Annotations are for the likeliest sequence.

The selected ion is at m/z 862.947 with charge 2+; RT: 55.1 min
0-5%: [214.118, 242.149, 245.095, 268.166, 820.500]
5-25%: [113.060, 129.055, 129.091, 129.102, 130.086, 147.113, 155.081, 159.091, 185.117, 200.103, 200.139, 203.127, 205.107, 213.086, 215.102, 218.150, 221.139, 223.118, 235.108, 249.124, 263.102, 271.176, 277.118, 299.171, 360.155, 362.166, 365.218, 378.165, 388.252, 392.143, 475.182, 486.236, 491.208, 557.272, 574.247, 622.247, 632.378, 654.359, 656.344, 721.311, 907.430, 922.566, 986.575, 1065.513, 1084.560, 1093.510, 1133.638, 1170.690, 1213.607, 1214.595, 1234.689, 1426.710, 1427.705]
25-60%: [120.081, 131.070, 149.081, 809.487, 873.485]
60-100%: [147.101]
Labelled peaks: 873.485 (y8), 120.081 (immonium F), 809.487 (y8-CH4SO), 218.150 (y2), 129.102 (y1-H2O), 147.113 (y1), 986.575 (y9), 215.102 (b2), 378.165 (internal FET), 360.155 (internal FET-H2O), 362.166 (b3), 130.086 (y1-NH3), 1133.638 (y10), 656.344 (internal PM(ox)LQAV), 392.143 (internal DFE), 922.566 (y9-CH4SO), 388.252 (y4), 557.272 (internal PM(ox)LQA), 721.311 (b6-H2O), 1234.689 (y11), 486.236 (internal PM(ox)LQ), 1170.690 (y11-CH4SO), 574.247 (b5-H2O), 491.208 (b4), 299.171 (internal QAV), 200.139 (y2-H2O), 242.149 (internal AVA)
Suggested sequence: VDFETFLPM(ox)LQAVAK (very strong, 99%)
Modifications: oxidation on M9 | Molecular formula: C80H125N17O23S | Theoretical neutral mass: 1723.8855 Da | Bond coverage: 9 of 14 | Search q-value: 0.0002 | Source protein: Myosin light chain 6B (MYL6B, P14649) | Precursor neutral mass: 1723.879 Da

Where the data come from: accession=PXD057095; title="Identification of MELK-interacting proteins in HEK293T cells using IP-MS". The sample analysed here came from Homo sapiens. Experimental condition: strain: HEK293T; material: cell lysate; extract: anti-FLAG immunoprecipitate, 3×FLAG peptide eluate; time: 48 h after transfection. Peptides were produced with trypsin as the protease. Measured on Q Exactive HF (HCD).